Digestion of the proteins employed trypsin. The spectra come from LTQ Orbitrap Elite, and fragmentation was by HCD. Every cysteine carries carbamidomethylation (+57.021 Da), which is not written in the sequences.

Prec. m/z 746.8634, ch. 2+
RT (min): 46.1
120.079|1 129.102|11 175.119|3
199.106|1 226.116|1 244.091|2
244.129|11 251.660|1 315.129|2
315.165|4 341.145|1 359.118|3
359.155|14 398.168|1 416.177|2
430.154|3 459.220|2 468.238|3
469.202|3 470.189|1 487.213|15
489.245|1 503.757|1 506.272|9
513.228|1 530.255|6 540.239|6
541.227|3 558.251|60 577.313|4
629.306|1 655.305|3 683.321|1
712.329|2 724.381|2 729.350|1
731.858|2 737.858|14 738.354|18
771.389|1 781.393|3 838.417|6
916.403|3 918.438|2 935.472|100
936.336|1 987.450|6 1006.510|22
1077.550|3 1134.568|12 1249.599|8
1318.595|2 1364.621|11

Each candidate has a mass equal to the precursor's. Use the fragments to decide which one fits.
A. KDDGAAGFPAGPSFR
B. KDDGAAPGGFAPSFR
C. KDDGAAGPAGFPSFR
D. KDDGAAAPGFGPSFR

The peptide is KDDGAAPGGFAPSFR (B). b and y ions matched in the spectrum: 17 for A, 24 for B, 19 for C and 17 for D.

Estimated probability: 0.99
Matched peaks:
Imm-F 120.079
y1 175.119
b2-H2O 226.116
int DGA 244.091
b2 244.129
int DGAA 315.129
b3-H2O 341.145
int DDGA 359.118
b3 359.155
b4-H2O 398.168
b4 416.177
a5 459.220
y9++ 468.238
b5-H2O 469.202
b5-NH3 470.189
b5 487.213
y4-NH3 489.245
y10++ 503.757
y4 506.272
a6 530.255
b6-H2O 540.239
b6-NH3 541.227
b6 558.251
y5 577.313
b7 655.305
b8 712.329
y6 724.381
precursor-H2O++ 737.858
precursor-NH3++ 738.354
y7 781.393
y8 838.417
b10 916.403
y9-NH3 918.438
y9 935.472
b11 987.450
y10 1006.510
y11 1077.550
y12 1134.568
y13 1249.599
b14 1318.595
y14 1364.621